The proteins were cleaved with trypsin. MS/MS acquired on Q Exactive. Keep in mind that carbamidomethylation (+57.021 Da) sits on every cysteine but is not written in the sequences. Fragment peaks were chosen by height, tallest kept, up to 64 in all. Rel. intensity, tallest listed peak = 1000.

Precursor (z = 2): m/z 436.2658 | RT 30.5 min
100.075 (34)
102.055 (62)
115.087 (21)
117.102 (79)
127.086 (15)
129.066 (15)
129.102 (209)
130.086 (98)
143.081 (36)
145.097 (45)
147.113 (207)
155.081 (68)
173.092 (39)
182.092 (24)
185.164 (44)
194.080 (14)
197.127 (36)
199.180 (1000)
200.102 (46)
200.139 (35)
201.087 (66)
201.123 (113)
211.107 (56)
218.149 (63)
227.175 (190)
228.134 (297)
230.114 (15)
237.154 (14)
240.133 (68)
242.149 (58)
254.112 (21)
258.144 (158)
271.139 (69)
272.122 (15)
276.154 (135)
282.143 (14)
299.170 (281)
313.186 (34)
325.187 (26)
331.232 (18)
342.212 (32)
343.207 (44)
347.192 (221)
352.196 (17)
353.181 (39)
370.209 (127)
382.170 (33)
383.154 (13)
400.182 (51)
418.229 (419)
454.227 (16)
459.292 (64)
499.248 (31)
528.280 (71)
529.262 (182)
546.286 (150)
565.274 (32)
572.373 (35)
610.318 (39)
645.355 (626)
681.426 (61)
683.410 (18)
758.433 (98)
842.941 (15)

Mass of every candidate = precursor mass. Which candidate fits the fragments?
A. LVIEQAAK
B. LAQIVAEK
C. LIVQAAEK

LIVQAAEK, choice C.

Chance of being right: 99%
Identified fragments: 102.055 = imm E, 115.087 = int AA-28, 129.102 = y1-18, 130.086 = y1-17, 143.081 = int AA, 147.113 = y1, 173.092 = int AE-28, 199.180 = a2, 200.102 = int QA, 200.139 = int VQ-28, 201.087 = int AE, 227.175 = b2, 228.134 = int VQ, 254.112 = int AAE-18, 258.144 = y2-18, 271.139 = int QAA, 272.122 = int AAE, 276.154 = y2, 299.170 = int VQA, 347.192 = y3, 370.209 = int VQAA, 400.182 = int QAAE, 418.229 = y4, 528.280 = y5-18, 529.262 = y5-17, 546.286 = y5, 645.355 = y6, 758.433 = y7